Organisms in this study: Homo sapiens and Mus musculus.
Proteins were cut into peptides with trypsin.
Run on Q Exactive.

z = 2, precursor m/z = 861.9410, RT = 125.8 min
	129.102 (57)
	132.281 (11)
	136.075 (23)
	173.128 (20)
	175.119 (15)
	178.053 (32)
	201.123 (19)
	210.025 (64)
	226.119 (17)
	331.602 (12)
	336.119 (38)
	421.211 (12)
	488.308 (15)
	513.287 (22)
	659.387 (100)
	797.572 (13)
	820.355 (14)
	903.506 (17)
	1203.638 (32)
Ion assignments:
659.387  y6+
903.506  y8+ +MI
1203.638  y10+ +NW
336.119  b3+ +YGD
820.355  b7+
129.102  y1-H2O+
136.075  imm. Y
Possible sequences:
  YGDLANWMIPGKMVK (0.90)
PTMs: none | Theoretical neutral mass: 1721.8633 Da | Precursor error: +2.4 ppm | Intensity explained: 53% | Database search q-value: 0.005 | Stretches of unproven order: Y1-D3, L4-A5, N6-W7, M8-I9, P10-K15